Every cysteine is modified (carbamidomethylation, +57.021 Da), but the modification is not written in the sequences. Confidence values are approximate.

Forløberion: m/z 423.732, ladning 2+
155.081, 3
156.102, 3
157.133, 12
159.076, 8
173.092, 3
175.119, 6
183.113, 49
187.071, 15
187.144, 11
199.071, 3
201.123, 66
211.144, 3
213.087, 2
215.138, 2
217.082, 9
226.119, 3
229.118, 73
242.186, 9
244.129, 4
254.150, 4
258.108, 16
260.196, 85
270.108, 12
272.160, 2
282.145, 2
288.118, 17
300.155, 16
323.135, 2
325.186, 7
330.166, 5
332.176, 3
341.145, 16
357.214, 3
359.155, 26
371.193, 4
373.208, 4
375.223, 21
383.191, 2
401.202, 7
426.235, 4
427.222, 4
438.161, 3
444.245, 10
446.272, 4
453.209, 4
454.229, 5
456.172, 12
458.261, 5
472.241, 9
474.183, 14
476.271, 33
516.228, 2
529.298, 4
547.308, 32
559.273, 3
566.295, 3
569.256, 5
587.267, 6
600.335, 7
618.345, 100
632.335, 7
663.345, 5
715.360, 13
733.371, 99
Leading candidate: LDAATDLK, probability 0.99
PTMs: none; Chemical formula: C36H63N9O14; Monoisotopic mass: 845.4494 Da; Explained intensity: 80%; Bonds covered: 6 of 7; Residues whose order the peaks leave open: L7-K8
Fragment matches:
155.081, 3 = int. AT-H2O
156.102, 3 = unassigned
157.133, 12 = unassigned
159.076, 8 = int. DA-CO
173.092, 3 = int. AT
175.119, 6 = unassigned
183.113, 49 = unassigned
187.071, 15 = int. DA
187.144, 11 = unassigned
199.071, 3 = int. TD-H2O
201.123, 66 = a2
211.144, 3 = unassigned
213.087, 2 = unassigned
215.138, 2 = unassigned
217.082, 9 = int. TD
226.119, 3 = int. AAT-H2O
229.118, 73 = b2
242.186, 9 = y2-H2O
244.129, 4 = int. AAT
254.150, 4 = unassigned
258.108, 16 = int. DAA
260.196, 85 = y2
270.108, 12 = int. ATD-H2O
272.160, 2 = a3
282.145, 2 = b3-H2O
288.118, 17 = int. ATD
300.155, 16 = b3
323.135, 2 = unassigned
325.186, 7 = unassigned
330.166, 5 = int. TDL
332.176, 3 = unassigned
341.145, 16 = unassigned
357.214, 3 = y3-H2O
359.155, 26 = int. DAAT
371.193, 4 = b4
373.208, 4 = unassigned
375.223, 21 = y3
383.191, 2 = unassigned
401.202, 7 = int. ATDL
426.235, 4 = unassigned
427.222, 4 = unassigned
438.161, 3 = unassigned
444.245, 10 = a5
446.272, 4 = unassigned
453.209, 4 = unassigned
454.229, 5 = b5-H2O
456.172, 12 = unassigned
458.261, 5 = y4-H2O
472.241, 9 = b5
474.183, 14 = unassigned
476.271, 33 = y4
516.228, 2 = unassigned
529.298, 4 = y5-H2O
547.308, 32 = y5
559.273, 3 = a6
566.295, 3 = unassigned
569.256, 5 = b6-H2O
587.267, 6 = b6
600.335, 7 = y6-H2O
618.345, 100 = y6
632.335, 7 = unassigned
663.345, 5 = unassigned
715.360, 13 = y7-H2O
733.371, 99 = y7

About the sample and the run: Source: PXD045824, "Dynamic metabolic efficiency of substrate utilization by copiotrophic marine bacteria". Species in the dataset: Alteromonas macleodii and Ruegeria pomeroyi DSS-3. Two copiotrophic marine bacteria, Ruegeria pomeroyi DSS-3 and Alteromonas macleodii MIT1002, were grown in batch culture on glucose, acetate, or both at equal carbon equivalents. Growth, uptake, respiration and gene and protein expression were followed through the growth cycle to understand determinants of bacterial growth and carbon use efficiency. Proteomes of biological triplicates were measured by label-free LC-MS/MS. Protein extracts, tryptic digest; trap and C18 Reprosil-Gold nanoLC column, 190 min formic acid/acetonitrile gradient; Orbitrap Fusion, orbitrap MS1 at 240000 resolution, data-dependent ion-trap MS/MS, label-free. Sample conditions: strain: DSS-3; material: cells; medium: acetate. The digestion used trypsin. Acquisition instrument: Orbitrap Fusion.